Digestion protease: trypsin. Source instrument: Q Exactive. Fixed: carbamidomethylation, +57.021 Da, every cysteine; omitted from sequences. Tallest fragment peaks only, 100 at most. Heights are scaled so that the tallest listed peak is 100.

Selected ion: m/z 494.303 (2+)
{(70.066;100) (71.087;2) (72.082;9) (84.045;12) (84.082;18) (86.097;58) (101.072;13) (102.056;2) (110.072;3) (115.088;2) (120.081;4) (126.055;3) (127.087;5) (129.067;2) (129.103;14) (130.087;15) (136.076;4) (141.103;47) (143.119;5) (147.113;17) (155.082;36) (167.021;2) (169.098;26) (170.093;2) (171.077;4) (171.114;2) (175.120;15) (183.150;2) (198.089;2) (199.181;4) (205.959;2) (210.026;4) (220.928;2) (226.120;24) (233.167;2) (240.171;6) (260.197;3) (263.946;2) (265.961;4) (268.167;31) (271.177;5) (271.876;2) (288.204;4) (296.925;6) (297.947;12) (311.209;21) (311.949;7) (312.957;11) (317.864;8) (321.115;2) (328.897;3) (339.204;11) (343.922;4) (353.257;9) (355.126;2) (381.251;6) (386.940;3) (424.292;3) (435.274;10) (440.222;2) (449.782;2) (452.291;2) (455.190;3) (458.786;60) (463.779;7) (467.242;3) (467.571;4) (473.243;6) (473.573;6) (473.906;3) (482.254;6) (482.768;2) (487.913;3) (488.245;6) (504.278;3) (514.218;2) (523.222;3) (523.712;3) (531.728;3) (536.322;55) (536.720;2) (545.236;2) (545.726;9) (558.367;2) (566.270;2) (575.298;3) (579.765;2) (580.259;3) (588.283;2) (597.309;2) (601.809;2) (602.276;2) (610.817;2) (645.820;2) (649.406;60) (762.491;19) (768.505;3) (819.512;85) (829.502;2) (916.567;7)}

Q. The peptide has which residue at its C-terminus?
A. R, arginine.

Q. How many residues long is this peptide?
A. Number of residues: 9.

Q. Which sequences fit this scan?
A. APGLITFLR (prob. 99%)

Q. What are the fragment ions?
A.
70.066 → Imm-P
819.512 → y7
649.406 → y5
458.786 → y8++
86.097 → Imm-L/I
536.322 → y4
141.103 → a2
155.082 → internal PG
268.167 → internal PGL
169.098 → b2
226.120 → b3
311.209 → a4
762.491 → y6
175.120 → y1
339.204 → b4
435.274 → y3
916.567 → y8
381.251 → internal PGLI
143.119 → internal GL-CO
127.087 → internal PG-CO
271.177 → y2-NH3
120.081 → Imm-F
288.204 → y2
424.292 → a5
171.114 → internal GL
449.782 → y8-H2O++
452.291 → b5